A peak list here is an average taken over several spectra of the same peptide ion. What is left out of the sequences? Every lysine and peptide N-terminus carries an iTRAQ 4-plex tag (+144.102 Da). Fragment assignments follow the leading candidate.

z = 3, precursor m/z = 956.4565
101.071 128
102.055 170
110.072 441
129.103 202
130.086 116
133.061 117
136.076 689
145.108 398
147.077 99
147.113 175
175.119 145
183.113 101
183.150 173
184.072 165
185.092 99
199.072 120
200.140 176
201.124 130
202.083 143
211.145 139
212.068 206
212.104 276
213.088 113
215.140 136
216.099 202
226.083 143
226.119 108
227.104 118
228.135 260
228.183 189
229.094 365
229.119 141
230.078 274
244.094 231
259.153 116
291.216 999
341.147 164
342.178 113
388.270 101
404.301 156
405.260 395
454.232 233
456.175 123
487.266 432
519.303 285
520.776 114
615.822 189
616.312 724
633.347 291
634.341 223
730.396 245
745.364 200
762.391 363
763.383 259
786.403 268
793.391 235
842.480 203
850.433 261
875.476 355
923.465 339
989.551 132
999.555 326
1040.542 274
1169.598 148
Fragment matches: 101.071: immonium Q | 102.055: immonium E | 145.108: intact tag | 291.216: y1+ | 341.147: internal PNE | 405.260: y2+ | 456.175: internal PNED | 487.266: b3+ | 519.303: y3+ | 616.312: b4+ | 633.347: y4+ | 634.341: y4+ isotope | 745.364: y5-NH3+ | 762.391: y5+ | 763.383: y5+ isotope | 842.480: b6+ | 875.476: y6+ | 1040.542: b8-H3PO4+
Possible identities:
* INDELLT[Phospho]DQGPNEDTLLENNNK | 90%
Modified residues: phosphorylation on T7; Elemental formula: C111[13C]6H192N31[15N]2O48P; Theoretical neutral mass: 2866.3477 Da; Intensity explained: 40%; Order taken from the database: I1-D3, T7-L16

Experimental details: The biological material was derived from Plasmodium falciparum. Fragmentation: HCD.